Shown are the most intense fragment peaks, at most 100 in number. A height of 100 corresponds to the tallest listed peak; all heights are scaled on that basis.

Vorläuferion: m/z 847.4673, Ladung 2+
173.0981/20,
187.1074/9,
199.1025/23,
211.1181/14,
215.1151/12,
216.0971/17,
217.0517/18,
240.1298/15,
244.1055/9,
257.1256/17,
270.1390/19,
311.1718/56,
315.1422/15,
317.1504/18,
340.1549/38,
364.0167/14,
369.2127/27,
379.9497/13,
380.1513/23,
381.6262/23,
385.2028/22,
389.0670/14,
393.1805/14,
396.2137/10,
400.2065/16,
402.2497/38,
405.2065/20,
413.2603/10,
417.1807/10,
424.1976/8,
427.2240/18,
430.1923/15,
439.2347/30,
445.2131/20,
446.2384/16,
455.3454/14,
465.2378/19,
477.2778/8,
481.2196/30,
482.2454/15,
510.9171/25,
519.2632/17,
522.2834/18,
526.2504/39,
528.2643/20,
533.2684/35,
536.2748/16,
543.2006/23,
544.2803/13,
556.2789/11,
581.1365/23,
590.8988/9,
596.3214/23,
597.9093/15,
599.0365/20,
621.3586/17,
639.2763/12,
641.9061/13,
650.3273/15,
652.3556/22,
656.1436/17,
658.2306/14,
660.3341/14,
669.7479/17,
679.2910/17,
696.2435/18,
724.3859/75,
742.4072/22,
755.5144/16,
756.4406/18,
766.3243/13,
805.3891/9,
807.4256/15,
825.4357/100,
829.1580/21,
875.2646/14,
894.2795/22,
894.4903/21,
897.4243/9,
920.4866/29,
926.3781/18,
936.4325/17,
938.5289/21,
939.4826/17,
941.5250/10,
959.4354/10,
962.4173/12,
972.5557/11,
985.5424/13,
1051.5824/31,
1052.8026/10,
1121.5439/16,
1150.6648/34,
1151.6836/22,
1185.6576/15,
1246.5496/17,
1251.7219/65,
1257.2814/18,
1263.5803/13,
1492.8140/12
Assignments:
y4	402.2497
y6	596.3214
y8	724.3859
y9	825.4357
y10	938.5289
y11	1051.5824
y12	1150.6648
y13	1251.7219
b2	187.1074
b6	544.2803
y2-NH3	215.1151
y5-NH3	522.2834
y7-NH3	650.3273
y9-H2O	807.4256
b3-H2O	240.1298
internal AGQ	257.1256
Candidate: SVAGQTVLITGAGHGIGR, 0.99
Modifications: none
Molecular formula: C72H124N24O23
Monoisotopic mass: 1692.9271 Da
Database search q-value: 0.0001
Protein: 17-beta-hydroxysteroid dehydrogenase 13 (Hsd17b13, Q5M875)
Protein positions: 33-50

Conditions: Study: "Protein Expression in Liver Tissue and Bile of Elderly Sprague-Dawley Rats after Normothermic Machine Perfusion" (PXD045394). The biological source of the sample is Rattus norvegicus. Recorded for this sample: strain: Sprague-Dawley; material: liver tissue. The proteins were cleaved with trypsin. Note that the instrument was impact II.